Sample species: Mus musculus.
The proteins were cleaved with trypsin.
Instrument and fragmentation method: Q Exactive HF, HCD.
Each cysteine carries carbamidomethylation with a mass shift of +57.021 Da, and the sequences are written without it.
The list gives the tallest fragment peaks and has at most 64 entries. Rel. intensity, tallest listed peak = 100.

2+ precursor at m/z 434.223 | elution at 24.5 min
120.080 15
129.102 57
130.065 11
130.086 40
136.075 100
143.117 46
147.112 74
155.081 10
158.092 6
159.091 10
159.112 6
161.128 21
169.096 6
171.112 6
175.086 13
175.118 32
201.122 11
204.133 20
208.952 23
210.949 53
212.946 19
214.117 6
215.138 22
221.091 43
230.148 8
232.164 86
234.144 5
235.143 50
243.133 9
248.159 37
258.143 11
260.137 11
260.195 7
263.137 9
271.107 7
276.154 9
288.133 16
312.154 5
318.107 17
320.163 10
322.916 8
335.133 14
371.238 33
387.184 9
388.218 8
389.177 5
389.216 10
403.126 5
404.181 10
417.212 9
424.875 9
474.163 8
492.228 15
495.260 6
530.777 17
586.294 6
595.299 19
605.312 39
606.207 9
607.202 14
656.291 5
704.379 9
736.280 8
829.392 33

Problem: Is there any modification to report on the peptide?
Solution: No reportable modification.

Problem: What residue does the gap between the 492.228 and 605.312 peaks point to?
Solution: Peak-to-peak difference 113.084; matches leucine or isoleucine (L/I), residue mass 113.084.

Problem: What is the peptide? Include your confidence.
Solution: YVISEEK
Posterior probability: 99%

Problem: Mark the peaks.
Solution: [(136.075, "immonium Y"), (147.112, "y1"), (129.102, "y1-H2O"), (235.143, "a2"), (130.086, "y1-NH3"), (605.312, "y5"), (492.228, "y4"), (258.143, "y2-H2O"), (704.379, "y6"), (387.184, "y3-H2O"), (263.137, "b2"), (276.154, "y2")]

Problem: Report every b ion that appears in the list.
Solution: b2.

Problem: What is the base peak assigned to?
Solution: The ion at m/z 136.075 is immonium Y, corresponding to the immonium ion of tyrosine.

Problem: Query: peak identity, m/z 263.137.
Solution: For m/z 263.137, the assignment is b2: the first 2 residues (YV), charge 1+.